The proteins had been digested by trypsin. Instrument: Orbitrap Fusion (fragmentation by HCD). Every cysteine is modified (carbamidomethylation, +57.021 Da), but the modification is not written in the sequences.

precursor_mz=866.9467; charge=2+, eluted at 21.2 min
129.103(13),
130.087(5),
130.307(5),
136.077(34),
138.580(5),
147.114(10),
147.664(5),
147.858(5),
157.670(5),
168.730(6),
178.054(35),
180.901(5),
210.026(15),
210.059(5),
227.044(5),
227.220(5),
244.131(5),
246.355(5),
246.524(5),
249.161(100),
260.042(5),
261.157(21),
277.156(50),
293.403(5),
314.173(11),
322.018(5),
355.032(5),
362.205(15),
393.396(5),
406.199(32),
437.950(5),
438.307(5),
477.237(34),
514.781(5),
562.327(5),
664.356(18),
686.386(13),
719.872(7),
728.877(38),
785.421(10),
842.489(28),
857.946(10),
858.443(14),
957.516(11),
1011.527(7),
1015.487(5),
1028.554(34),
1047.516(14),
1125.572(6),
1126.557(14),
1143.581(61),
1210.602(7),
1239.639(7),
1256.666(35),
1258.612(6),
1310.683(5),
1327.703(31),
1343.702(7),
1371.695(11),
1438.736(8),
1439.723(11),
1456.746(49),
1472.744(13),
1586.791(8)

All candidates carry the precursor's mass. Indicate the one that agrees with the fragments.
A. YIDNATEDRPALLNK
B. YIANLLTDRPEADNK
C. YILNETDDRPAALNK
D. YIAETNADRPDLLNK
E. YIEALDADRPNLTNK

(E)

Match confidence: firm
Fragment matches:
* 129.103 = y1-H2O
* 130.087 = y1-NH3
* 136.077 = imm(Y)
* 147.114 = y1
* 244.131 = y2-NH3
* 249.161 = a2
* 261.157 = y2
* 277.156 = b2
* 314.173 = int(IEA)
* 362.205 = y3
* 406.199 = b3
* 477.237 = b4
* 514.781 = y9++
* 664.356 = y12++
* 686.386 = y6
* 719.872 = y13-H2O++
* 728.877 = y13++
* 785.421 = y14++
* 842.489 = y7
* 857.946 = precursor-H2O++
* 858.443 = precursor-NH3++
* 957.516 = y8
* 1011.527 = y9-NH3
* 1028.554 = y9
* 1047.516 = b9
* 1125.572 = y10-H2O
* 1126.557 = b10-H2O
* 1143.581 = y10
* 1239.639 = y11-NH3
* 1256.666 = y11
* 1258.612 = b11
* 1310.683 = y12-NH3
* 1327.703 = y12
* 1343.702 = a12
* 1371.695 = b12
* 1438.736 = y13-H2O
* 1439.723 = y13-NH3
* 1456.746 = y13
* 1472.744 = b13
* 1586.791 = b14